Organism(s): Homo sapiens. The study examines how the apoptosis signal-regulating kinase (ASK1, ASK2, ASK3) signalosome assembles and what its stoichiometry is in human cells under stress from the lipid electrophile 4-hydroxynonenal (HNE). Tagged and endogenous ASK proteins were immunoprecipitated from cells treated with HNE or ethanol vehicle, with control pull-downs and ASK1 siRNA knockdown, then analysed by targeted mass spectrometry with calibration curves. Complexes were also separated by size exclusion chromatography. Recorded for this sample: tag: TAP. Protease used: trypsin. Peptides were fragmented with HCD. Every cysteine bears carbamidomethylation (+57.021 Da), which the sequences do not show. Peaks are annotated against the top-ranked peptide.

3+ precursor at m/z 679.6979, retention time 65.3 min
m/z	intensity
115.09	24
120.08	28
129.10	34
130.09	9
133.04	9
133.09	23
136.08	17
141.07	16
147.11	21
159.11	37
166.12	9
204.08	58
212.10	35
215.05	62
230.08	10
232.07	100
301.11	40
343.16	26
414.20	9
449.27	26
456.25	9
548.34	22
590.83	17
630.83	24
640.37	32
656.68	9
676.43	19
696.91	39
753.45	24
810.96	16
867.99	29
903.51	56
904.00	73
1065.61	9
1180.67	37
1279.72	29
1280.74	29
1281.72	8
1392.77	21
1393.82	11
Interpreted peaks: 120.08 = immonium F | 129.10 = y1-H2O | 130.09 = y1-NH3 | 133.04 = immonium C(cam) | 147.11 = y1 | 204.08 = a2 | 230.08 = int(ND) | 232.07 = b2 | 301.11 = int(AND) | 343.16 = int(NDL) | 414.20 = int(ANDL) | 449.27 = y4 | 456.25 = int(NDLL) | 548.34 = y5 | 590.83 = y10^2+ | 640.37 = y11^2+ | 676.43 = y6 | 696.91 = y12^2+ | 753.45 = y13^2+ | 810.96 = y14^2+ | 867.99 = y15^2+ | 903.51 = y16^2+ | 904.00 = y16^2+ isotope | 1065.61 = y9 | 1180.67 = y10 | 1279.72 = y11
Plausible peptides:
#1 ACANDLLVDEFLKVSSKK, probability 99%
Chemical formula: C89H149N23O29S; Error: +5.2 ppm; Matched intensity: 71%; Protein: Mitogen-activated protein kinase kinase kinase 5 (MAP3K5, Q99683); Residues: 927-944; Precursor neutral mass: 2036.072 Da